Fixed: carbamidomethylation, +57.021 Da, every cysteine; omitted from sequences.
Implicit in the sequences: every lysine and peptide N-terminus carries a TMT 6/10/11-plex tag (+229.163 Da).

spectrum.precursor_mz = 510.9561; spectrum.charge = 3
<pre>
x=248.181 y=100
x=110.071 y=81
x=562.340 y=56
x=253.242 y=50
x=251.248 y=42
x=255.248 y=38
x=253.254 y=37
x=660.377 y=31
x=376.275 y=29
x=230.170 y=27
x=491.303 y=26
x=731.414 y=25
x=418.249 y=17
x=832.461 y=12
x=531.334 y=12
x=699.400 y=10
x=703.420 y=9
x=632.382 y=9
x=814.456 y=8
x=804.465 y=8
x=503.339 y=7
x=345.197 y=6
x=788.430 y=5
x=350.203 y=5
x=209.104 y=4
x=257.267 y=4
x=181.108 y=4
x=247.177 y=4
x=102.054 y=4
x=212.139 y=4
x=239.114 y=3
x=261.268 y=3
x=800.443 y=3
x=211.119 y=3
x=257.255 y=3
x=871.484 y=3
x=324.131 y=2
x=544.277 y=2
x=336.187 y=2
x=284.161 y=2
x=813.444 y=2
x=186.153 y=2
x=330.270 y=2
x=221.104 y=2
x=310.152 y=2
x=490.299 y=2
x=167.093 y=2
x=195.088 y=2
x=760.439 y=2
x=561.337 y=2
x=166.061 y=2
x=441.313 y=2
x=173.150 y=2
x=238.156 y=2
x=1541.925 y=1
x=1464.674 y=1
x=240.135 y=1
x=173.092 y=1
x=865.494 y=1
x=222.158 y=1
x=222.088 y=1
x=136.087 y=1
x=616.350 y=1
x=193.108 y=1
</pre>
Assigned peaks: 376.275 is y1, 491.303 is y2, 562.340 is y3, 699.400 is y4, 350.203 is y4(2+), 800.443 is y5, 871.484 is y6, 418.249 is b2, 531.334 is b3, 660.377 is b4, 731.414 is b5, 832.461 is b6, 814.456 is b6-H2O, 503.339 is a3, 632.382 is a4, 703.420 is a5, 804.465 is a6, 173.092 is AT internal, 181.108 is HA-CO internal, 209.104 is HA internal, 211.119 is TH-CO internal, 221.104 is TH-H2O internal, 239.114 is TH internal, 310.152 is ATH internal, 324.131 is HAD internal, 102.054 is immonium E, 110.071 is immonium H, 230.170 is cleaved tag
Interpretation: TSIEATHADK (confidence 99%)
Elemental formula: C60[13C]8H113N15[15N]2O22
Theoretical neutral mass: 1529.8455 Da
Precursor error: +0.6 ppm
Intensity explained: 55%
Cleavages seen: 8 of 9
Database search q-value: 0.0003
From protein: Uncharacterized protein (MGAL_10B092382B, A0A8B6HP92)
Protein's organism: Mytilus galloprovincialis

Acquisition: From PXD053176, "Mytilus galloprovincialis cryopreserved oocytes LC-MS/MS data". Taxonomy: Mytilus galloprovincialis. Conditions of this sample: material: oocytes; multiplexed conditions: seawater control, DMSO 1.5 M, ethylene glycol 1.5 M, each cryoprotectant with flash freezing or monitored slow freezing; fraction: 3. Protein digestion was performed with trypsin. These spectra were measured on LTQ Orbitrap Elite.